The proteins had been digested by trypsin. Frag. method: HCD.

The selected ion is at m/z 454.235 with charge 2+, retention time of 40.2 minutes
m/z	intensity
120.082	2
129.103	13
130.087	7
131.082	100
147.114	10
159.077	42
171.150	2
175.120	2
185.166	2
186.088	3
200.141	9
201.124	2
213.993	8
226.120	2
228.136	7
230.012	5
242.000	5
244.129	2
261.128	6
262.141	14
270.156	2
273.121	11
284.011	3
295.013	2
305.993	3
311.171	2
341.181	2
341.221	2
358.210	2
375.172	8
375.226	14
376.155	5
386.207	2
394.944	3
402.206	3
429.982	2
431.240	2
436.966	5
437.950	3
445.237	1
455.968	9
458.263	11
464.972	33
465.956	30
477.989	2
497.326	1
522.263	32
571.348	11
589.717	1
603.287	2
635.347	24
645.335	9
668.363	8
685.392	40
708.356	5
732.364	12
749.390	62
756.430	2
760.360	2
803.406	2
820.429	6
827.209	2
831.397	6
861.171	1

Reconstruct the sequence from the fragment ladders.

Precursor m/z = 454.235, charge = 2+, neutral mass = 906.455 Da.

The y ladder begins at 19.018 (water plus a proton) and is read from the C-terminus:
y1 147.114: +128.096 = K
y2 262.141: +115.027 = D
y3 375.226: +113.085 = L/I
y4 522.263: +147.037 = M(+15.99)
y5 635.347: +113.084 = L/I
y6 749.390: +114.043 = N
y7 820.429: +71.039 = A
Remaining mass between the last y ion and MH+: 87.03 = S

b ladder, read from the N-terminal end, beginning with a proton (1.007):
b2 159.077: +158.070 = a gap that could be A + S, or G + T
b3 273.121: +114.044 = N
b4 386.207: +113.086 = L/I

The peptide that matches is SANIM[+15.9949]LDK, with a calculated mass of 906.448 Da. The masses do not tell L from I, so that choice is not read from the ladders.

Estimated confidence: high
Identified fragments: 129.10 -> y1-H2O, 130.09 -> y1-NH3, 131.08 -> a2, 147.11 -> y1, 159.08 -> b2, 186.09 -> int(AN), 200.14 -> int(NI-CO), 228.14 -> int(NI), 244.13 -> y2-H2O, 261.13 -> int(IM[+15.9949]), 262.14 -> y2, 273.12 -> b3, 358.21 -> a4, 375.17 -> int(NIM[+15.9949]), 375.23 -> y3, 376.16 -> int(M[+15.9949]LD), 386.21 -> b4, 402.21 -> y7-NH3^2+, 458.26 -> y4-CH4SO, 522.26 -> y4, 571.35 -> y5-CH4SO, 635.35 -> y5, 685.39 -> y6-CH4SO, 732.36 -> y6-NH3, 749.39 -> y6, 756.43 -> y7-CH4SO, 803.41 -> y7-NH3, 820.43 -> y7